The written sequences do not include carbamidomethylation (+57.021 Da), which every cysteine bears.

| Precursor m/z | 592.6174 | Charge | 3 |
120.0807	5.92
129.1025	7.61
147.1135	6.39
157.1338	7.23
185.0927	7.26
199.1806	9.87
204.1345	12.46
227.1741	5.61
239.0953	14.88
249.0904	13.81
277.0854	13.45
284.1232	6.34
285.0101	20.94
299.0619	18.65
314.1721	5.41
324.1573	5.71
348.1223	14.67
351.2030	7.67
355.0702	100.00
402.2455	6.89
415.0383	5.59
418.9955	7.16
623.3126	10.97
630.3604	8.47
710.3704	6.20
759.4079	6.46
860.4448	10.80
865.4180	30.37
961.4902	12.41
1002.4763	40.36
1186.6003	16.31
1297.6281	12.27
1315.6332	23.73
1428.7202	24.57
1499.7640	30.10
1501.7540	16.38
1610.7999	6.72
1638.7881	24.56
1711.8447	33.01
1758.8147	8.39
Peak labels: 147.1135 is y1, 204.1345 is y2, 351.2030 is y3, 623.3126 is y6, 865.4180 is y8, 1002.4763 is y9, 1186.6003 is y11, 1315.6332 is y12, 1428.7202 is y13, 1499.7640 is y14, 277.0854 is b2, 348.1223 is b3, 129.1025 is y1-H2O, 1297.6281 is y12-H2O, 1610.7999 is y15-H2O, 284.1232 is b3-CH4SO, 710.3704 is b7-CH4SO, 249.0904 is a2, 314.1721 is int EAL, 120.0807 is imm F
Leading candidate: M(ox)EALEALHNQASNFGK
Conf.: 0.99
Could also be: n/a
Molecular formula: C75H118N22O26S
Calculated monoisotopic mass: 1774.8308 Da
Error: -0.3 ppm
Share of listed intensity explained: 47%
Bonds covered: 10 of 15
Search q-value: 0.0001
Order taken from the database: M1-E2, A6-L7, N9-Q10, A11-N13

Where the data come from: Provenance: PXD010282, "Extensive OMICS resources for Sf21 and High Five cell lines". The study covers Spodoptera frugiperda and Trichoplusia ni. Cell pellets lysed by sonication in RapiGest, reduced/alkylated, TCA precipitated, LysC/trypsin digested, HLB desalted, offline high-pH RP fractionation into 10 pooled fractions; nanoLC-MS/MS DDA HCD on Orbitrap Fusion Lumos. Sample details: strain: High Five; material: cells; extract: tryptic peptides, high pH reversed-phase prefractionated; method: MaxQuant Andromeda peak list, HCD FTMS. Protease used: trypsin. Fragment m/z values are singly charged equivalents where a charge could be assigned, and as recorded otherwise.